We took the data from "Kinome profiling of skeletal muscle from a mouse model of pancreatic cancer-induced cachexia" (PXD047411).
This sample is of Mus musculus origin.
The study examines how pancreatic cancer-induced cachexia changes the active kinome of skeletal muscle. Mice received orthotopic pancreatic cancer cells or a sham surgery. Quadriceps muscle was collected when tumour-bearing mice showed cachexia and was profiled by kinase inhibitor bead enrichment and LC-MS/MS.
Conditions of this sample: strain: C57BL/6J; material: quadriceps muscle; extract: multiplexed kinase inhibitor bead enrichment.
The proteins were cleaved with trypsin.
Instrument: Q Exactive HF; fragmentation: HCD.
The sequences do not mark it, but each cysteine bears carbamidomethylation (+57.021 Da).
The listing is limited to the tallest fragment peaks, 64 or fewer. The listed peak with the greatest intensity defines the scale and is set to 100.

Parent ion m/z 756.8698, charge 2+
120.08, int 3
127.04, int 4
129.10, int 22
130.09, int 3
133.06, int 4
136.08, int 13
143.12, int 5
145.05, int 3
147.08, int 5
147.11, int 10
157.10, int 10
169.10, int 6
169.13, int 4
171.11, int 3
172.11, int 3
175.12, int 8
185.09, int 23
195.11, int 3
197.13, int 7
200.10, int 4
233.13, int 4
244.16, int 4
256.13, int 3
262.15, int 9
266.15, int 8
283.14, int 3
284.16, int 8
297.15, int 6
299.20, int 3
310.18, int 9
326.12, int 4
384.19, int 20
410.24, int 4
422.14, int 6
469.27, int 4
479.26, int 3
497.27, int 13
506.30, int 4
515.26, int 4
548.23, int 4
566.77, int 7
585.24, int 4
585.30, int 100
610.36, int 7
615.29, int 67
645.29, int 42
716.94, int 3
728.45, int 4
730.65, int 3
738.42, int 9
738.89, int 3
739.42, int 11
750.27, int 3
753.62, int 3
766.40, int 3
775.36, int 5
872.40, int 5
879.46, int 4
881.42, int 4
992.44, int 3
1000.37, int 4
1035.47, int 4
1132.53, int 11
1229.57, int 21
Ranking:
#1 SPVPPYTADPPESR, probability 0.99
Monoisotopic mass: 1511.7256 Da | Matched intensity: 59% | Cleavages seen: 8 of 13 | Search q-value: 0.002 | From protein: Striated muscle-specific serine/threonine-protein kinase (Speg, Q62407) | Position in protein: 614-627 | Order not shown by the fragments: S1-P2, T7-D9, P10-E12
Matched peaks: 136.08 Imm-Y | 157.10 a2 | 169.13 int. PV-CO | 175.12 y1 | 185.09 b2 | 195.11 int. PP | 197.13 int. PV | 262.15 y2 | 266.15 b3-H2O | 284.16 b3 | 548.23 int. PYTAD | 566.77 y10^2 | 585.30 y5 | 615.29 y11^2 | 645.29 int. PPYTAD | 872.40 y8 | 1035.47 y9 | 1132.53 y10 | 1229.57 y11